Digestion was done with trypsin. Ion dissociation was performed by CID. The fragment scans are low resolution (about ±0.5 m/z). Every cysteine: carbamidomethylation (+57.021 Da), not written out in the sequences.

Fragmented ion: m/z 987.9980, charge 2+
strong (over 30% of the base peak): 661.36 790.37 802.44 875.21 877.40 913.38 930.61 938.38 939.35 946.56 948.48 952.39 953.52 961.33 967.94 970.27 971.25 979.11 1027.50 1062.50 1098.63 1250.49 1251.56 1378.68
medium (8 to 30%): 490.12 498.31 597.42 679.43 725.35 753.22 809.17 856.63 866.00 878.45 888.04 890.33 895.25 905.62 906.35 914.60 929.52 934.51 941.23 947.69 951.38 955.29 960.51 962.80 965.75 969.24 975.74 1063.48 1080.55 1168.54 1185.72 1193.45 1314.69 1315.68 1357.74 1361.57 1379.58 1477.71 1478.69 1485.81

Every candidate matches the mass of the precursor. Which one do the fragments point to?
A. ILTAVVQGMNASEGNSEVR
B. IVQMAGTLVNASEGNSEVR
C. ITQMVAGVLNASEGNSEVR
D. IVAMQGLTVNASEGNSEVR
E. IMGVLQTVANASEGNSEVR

The answer is A.

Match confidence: high
Fragment matches: y4 = 490.12 | b5 = 498.31 | b6 = 597.42 | y6 = 661.36 | b7 = 725.35 | y7 = 790.37 | y17 2+ = 875.21 | y8 = 877.40 | y8 isotope = 878.45 | b9 = 913.38 | y9 = 948.48 | precursor-H2O 2+ = 979.11 | b10 = 1027.50 | y10 = 1062.50 | y10 isotope = 1063.48 | b11-H2O = 1080.55 | b11 = 1098.63 | b12-NH3 = 1168.54 | b12 = 1185.72 | y11 = 1193.45 | y12 = 1250.49 | y12 isotope = 1251.56 | b13 = 1314.69 | b13 isotope = 1315.68 | y13-NH3 = 1361.57 | y13 = 1378.68 | y13 isotope = 1379.58 | y14 = 1477.71 | y14 isotope = 1478.69 | b15 = 1485.81